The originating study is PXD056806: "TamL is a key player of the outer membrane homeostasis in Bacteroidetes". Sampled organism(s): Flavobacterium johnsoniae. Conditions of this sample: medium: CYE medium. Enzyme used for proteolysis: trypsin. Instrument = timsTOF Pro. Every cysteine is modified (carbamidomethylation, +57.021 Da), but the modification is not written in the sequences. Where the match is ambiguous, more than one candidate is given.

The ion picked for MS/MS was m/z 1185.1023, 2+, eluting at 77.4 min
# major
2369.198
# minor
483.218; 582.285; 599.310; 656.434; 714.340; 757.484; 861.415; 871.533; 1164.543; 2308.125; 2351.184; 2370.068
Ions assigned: y6 at 656.434; y7 +T at 757.484; y8 +N at 871.533; b7 at 599.310; b8 +D at 714.340; b9 +F at 861.415; b6-17 at 483.218; b7-17 at 582.285; p at 2369.198
Rank 1: NGTGIGVDFSTNSTFNTPVSLLK
ID confidence: probable, 90%
Elemental formula: C104H165N27O36 | Calculated mass: 2368.1911 Da | Backbone bonds with an ion: 6 of 22 | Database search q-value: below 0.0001 | Organism: Flavobacterium johnsoniae | Neutral mass: 2368.190 Da | Residues whose order the peaks leave open: N1-V7, S10-F15, P18-K23